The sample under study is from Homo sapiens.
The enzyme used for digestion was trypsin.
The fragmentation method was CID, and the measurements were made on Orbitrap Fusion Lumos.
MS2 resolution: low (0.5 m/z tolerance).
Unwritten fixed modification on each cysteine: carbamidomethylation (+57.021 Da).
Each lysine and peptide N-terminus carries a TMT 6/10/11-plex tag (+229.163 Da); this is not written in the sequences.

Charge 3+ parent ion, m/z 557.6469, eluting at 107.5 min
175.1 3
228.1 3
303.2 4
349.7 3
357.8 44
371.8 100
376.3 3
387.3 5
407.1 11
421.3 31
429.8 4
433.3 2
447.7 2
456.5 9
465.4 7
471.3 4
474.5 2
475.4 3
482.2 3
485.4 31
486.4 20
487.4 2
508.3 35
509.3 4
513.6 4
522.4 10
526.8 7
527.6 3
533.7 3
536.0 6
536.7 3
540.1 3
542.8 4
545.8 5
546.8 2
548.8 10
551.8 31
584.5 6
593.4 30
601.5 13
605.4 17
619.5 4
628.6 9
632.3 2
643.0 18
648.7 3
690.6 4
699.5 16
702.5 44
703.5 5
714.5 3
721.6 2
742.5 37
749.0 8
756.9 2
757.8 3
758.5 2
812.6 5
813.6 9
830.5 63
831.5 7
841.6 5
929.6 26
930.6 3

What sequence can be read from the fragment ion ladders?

The precursor is at m/z 557.6469, its charge is 3+, and its neutral mass is 1669.919 Da.

y series, read from the C-terminus, beginning at water plus a proton (19.018):
y1 175.1: +156.1 = R
y3 387.3: +212.2 = a mass that would fit D + P, or L/I + V
y4 486.4: +99.1 = V
y5 601.5: +115.1 = D
y6 702.5: +101.0 = T
y7 830.5: +128.0 = Q
y8 929.6: +99.1 = V
Remainder from the last y ion to MH+: 741.3 = an unresolved gap

b ladder from the N-terminus, baseline proton = 1.007:
b2 508.3: +507.3 = a mass that would fit D + Y, or F + M, or M + M(+15.99), after taking off the terminal +229.16
b3 605.4: +97.1 = P
b4 742.5: +137.1 = H
b5 841.6: +99.1 = V

Together the steps give [507.3 Da]PHVQTDV[212.2 Da]R, with each open stretch written as its mass.

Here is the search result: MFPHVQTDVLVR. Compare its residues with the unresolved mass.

Gap 507.3 -> [TMT6plex]-MF (507.272)
Gap 212.2 -> LV (212.152)
Peptide mass: 1669.918 Da (calculated).

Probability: 0.99
Fragment assignments: 175.1 is y1; 371.8 is b4^2+; 387.3 is y3; 407.1 is y7-H2O^2+; 421.3 is b5^2+; 456.5 is y8-H2O^2+; 465.4 is y8^2+; 485.4 is b6^2+; 486.4 is y4; 487.4 is y4 iso1; 508.3 is b2; 509.3 is b2 iso1; 536.0 is b7^2+; 551.8 is prec-H2O^3+; 593.4 is b8^2+; 601.5 is y5; 605.4 is b3; 643.0 is b9^2+; 699.5 is b10^2+; 702.5 is y6; 703.5 is y6 iso1; 742.5 is b4; 749.0 is b11^2+; 812.6 is y7-H2O; 813.6 is a5 or y7-NH3; 830.5 is y7; 831.5 is y7 iso1; 841.6 is b5; 929.6 is y8; 930.6 is y8 iso1